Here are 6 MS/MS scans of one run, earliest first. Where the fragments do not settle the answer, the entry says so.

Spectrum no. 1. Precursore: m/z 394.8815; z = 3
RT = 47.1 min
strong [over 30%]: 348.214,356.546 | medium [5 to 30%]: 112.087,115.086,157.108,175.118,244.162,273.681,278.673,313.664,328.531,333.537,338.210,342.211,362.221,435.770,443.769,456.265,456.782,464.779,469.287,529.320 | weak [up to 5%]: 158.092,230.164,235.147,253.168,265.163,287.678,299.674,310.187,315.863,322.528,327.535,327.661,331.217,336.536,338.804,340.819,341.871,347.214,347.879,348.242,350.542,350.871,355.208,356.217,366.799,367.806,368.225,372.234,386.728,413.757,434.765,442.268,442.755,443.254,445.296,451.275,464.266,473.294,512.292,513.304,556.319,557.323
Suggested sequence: [TMT6plex]-TRS[Phospho]PTRR [very weak]
Measured neutral mass: 1181.623 Da
What each peak is:
y1 175.118
y4 529.320
y4++ 265.163
b1 331.217
b2++ 244.162
b3++ 327.661
y1-H2O 157.108
y1-NH3 158.092
y4-NH3 512.292
y5-H3PO4++ 299.674
b3-H3PO4++ 278.673
prec-H3PO4+++ 362.221
PTR internal 355.208
imm. R-NH3 112.087

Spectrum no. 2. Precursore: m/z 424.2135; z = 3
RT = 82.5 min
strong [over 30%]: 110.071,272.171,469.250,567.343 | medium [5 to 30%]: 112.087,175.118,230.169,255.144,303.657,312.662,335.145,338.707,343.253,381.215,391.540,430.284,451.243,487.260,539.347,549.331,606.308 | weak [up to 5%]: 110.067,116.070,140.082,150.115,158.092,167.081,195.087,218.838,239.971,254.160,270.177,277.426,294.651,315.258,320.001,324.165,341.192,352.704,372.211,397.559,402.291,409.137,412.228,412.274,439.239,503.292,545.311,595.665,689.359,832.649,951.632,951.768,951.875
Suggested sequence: [TMT6plex]-LSHHGAS[Phospho]PR [very strong]
Modified residues: a TMT 6/10/11-plex tag on the N-terminus and phosphorylation on S7 | Bonds covered: 7 of 8 | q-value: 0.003 | Measured neutral mass: 1269.619 Da
What each peak is:
y1 175.118
y2 272.171
b1 343.253
b2 430.284
b3 567.343
b4++ 352.704
b5++ 381.215
y1-NH3 158.092
y2-H2O 254.160
y2-NH3 255.144
y3-H3PO4 341.192
y4-H3PO4 412.228
y5-H3PO4 469.250
y6-H3PO4 606.308
y6-H3PO4++ 303.657
b2-H2O 412.274
b3-H2O 549.331
b5-H2O++ 372.211
b7-H3PO4++ 451.243
a1 315.258
a2 402.291
a3 539.347
HG internal 195.087
imm. H 110.071
imm. R-NH3 112.087
cleaved tag 230.169

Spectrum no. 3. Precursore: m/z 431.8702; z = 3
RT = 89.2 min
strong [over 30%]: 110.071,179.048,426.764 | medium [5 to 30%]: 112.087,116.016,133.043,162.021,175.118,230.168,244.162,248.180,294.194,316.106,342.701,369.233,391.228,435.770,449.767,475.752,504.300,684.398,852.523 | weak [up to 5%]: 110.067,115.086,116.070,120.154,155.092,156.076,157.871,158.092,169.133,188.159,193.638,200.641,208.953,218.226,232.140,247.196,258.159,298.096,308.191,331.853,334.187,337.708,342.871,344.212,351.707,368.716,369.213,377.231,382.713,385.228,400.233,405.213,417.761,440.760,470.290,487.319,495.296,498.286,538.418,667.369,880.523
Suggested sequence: [TMT6plex]-RTQS[Phospho]PVHC[Carbamidomethyl] [strong]
Modified residues: a TMT 6/10/11-plex tag on the N-terminus, phosphorylation on S4 and carbamidomethylation on C8 | Bonds covered: 5 of 7 | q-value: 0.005 | Measured neutral mass: 1292.589 Da
What each peak is:
y1 179.048
y2 316.106
b1++ 193.638
b2 487.319
b2++ 244.162
b3++ 308.191
y2-H2O 298.096
b2-NH3 470.290
b4-H3PO4 684.398
b4-H3PO4++ 342.701
b5-H3PO4++ 391.228
b6-H3PO4 880.523
b6-H3PO4++ 440.760
PVH internal 334.187
imm. H 110.071
imm. R-NH3 112.087
imm. C(cam) 133.043
cleaved tag 230.168

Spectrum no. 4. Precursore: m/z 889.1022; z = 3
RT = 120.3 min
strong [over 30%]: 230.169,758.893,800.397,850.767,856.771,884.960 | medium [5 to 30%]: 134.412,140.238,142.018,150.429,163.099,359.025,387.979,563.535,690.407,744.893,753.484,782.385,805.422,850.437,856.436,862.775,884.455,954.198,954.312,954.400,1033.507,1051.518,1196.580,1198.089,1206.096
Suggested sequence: unknown
Measured neutral mass: 2664.285 Da

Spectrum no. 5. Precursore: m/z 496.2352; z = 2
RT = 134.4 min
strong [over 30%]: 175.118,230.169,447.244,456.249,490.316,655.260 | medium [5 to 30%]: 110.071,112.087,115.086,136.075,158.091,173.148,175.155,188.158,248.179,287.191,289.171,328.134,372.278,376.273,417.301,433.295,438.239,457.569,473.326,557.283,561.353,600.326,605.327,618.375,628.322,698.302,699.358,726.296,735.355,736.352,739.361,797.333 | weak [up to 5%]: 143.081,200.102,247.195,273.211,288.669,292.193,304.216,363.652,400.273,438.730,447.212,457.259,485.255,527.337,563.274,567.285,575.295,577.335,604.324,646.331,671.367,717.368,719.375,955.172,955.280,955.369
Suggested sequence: [Acetyl]-MTAADERR [weak]
Measured neutral mass: 990.456 Da
What each peak is:
y1 175.118
y4 575.295
y5 646.331
y6 717.368
y1-NH3 158.091
y4-H2O 557.283
y5-H2O 628.322
y6-H2O 699.358
b3-H2O 328.134
imm. R-NH3 112.087

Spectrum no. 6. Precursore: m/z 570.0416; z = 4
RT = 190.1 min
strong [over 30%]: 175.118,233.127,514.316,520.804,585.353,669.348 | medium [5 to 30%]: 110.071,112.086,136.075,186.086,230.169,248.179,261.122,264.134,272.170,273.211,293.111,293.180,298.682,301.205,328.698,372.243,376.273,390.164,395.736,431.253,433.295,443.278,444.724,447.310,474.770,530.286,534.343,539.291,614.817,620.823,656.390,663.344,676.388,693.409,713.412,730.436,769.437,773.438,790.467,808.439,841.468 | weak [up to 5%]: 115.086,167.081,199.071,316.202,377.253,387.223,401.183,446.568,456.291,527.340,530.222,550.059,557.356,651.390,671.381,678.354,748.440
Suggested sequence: [TMT6plex]-AAAAAAGQPYESAPPS[Phospho]PVRR with an M+1 precursor [strong]
Modified residues: a TMT 6/10/11-plex tag on the N-terminus and phosphorylation on S16 | Bonds covered: 11 of 19 | Measured neutral mass: 2276.137 Da (M+1 peak)
What each peak is:
y1 175.118
y4 527.340
y7++ 444.724
b1 301.205
b2 372.243
b3 443.278
b4 514.316
b5 585.353
b6 656.390
b7 713.412
b8 841.468
y5-H3PO4++ 298.682
y6-H3PO4 693.409
y7-H3PO4 790.467
y7-H3PO4++ 395.736
y8-H3PO4++ 431.253
y9-H3PO4++ 474.770
y10-H3PO4++ 539.291
y11-H3PO4++ 620.823
y12-H3PO4++ 669.348
a1 273.211
a5 557.356
GQ internal 186.086
PY-CO internal 233.127
PY internal 261.122
YE internal 293.111
PYE internal 390.164
imm. R-NH3 112.086
imm. Y 136.075
cleaved tag 230.169

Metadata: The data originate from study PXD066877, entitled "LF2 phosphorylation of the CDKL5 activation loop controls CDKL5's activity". Sample: Chlamydomonas reinhardtii. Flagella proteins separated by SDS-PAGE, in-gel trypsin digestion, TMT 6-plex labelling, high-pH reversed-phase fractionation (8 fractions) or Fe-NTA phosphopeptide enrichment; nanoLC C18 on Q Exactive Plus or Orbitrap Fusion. Sample conditions: method: TMT 6-plex, Q Exactive Plus. The protease used was trypsin. Precursor fragmentation: HCD.